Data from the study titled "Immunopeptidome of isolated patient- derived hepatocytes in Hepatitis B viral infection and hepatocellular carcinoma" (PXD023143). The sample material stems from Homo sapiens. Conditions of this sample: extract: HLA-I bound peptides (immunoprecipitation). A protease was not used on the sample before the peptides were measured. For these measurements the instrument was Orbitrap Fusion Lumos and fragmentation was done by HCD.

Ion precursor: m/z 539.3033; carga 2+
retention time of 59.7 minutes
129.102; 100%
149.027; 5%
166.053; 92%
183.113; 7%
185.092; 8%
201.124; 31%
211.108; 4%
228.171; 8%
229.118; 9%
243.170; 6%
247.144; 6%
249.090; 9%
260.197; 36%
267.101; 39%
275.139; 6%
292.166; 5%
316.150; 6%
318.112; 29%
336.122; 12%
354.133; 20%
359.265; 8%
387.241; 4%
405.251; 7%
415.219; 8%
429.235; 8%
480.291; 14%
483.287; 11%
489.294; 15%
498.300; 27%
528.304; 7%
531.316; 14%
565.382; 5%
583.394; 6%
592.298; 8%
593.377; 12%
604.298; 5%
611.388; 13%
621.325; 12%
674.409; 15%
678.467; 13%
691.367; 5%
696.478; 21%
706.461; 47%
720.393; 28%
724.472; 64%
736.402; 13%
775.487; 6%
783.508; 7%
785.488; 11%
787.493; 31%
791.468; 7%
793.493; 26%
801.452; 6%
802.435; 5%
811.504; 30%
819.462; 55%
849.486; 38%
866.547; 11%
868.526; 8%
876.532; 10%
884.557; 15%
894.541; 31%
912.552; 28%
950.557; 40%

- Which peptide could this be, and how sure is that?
  1. EVIRILSTM[+15.9949] (confident)

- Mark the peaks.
  y1 166.053; a2 201.124; b2-H2O 211.108; b2 229.118; y2-H2O 249.090; y2 267.101; y3-H2O 336.122; y3 354.133; b4-H2O 480.291; b4 498.300; a5 583.394; b5-H2O 593.377; b5 611.388; a6 696.478; b6-H2O 706.461; b6 724.472; y6 736.402; a7 783.508; y7-CH4SO 785.488; b7-H2O 793.493; b7 811.504; y7 849.486; a8 884.557; b8-H2O 894.541; b8 912.552
Likely interfering peptide: KYITDVVKL, 2+, precursor 539.83. Ions: y2 260.197; b2 292.166; y3 359.265; b3 405.251; b5 621.325; y6 674.409; b6 720.393; y7 787.493; b7 819.462; y8 950.557